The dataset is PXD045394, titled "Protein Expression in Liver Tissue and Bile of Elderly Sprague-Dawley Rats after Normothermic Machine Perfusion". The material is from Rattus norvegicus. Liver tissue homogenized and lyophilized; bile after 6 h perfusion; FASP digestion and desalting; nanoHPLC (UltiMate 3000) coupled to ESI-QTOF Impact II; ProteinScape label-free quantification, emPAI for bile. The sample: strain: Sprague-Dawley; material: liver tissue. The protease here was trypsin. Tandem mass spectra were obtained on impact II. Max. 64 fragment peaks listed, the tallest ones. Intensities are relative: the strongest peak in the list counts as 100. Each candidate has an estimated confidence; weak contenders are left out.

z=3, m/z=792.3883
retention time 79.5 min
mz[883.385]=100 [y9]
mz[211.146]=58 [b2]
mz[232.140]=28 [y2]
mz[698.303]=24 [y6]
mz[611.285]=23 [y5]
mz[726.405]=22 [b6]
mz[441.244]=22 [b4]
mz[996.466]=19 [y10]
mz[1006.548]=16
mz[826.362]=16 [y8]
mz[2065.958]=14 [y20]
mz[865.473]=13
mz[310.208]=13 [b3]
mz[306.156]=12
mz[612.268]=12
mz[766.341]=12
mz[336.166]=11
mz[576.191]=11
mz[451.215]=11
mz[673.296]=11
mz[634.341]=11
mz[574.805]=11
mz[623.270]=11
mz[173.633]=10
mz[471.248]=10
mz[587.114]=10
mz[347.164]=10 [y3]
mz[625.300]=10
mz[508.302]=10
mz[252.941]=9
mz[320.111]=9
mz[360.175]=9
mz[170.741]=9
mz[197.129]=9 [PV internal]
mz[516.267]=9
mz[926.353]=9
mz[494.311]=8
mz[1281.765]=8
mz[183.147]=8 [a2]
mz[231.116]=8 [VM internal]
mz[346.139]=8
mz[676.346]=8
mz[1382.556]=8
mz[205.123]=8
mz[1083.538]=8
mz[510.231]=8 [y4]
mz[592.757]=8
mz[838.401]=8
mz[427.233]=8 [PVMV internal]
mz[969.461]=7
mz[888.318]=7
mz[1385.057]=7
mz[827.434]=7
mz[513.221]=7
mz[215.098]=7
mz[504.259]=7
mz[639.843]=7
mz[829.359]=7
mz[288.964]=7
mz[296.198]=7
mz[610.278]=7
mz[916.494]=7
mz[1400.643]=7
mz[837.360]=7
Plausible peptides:
1. LPVMVWIHGGGMTLGGASTYDGR, 99%
Modified residues: none | Error: -5.5 ppm | Explained intensity: 48% | Bonds covered: 12 of 22 | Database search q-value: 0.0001 | Protein match: Liver carboxylesterase 1F (Ces1f, Q64573) | Residues: 133-155 | Measured neutral mass: 2374.143 Da